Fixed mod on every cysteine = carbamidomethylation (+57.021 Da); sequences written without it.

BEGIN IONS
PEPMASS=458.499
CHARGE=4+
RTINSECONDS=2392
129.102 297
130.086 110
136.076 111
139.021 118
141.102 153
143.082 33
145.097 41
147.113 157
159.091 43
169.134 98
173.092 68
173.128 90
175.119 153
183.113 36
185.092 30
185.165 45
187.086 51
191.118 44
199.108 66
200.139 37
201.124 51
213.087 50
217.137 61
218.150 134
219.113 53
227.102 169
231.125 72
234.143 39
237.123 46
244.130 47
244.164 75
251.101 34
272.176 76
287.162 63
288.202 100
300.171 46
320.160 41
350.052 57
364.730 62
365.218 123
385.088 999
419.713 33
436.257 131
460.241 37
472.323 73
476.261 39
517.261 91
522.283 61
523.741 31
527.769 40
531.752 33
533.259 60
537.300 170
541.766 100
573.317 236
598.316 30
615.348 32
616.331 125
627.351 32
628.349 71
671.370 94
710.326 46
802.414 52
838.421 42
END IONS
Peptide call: KDFAEKHPEIVTAFAK, 99%
Elemental formula: C85H131N21O24 | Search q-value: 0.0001 | Order not shown by the fragments: K1-D2, F3-E9, I10-V11
Explained peaks:
- 129.102: y1-18
- 130.086: y1-17
- 147.113: y1
- 183.113: y3^2
- 200.139: y2-18
- 201.124: y2-17
- 218.150: y2
- 227.102: b2-17
- 244.130: b2
- 320.160: internal TAF
- 365.218: y3
- 419.713: b7-18^2
- 436.257: y4
- 533.259: b9-17^2
- 537.300: y5
- 541.766: b9^2
- 838.421: b7-18

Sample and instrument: The proteins underwent trypsin digestion. The peptide ions were fragmented by HCD; the mass spectrometer was Q Exactive.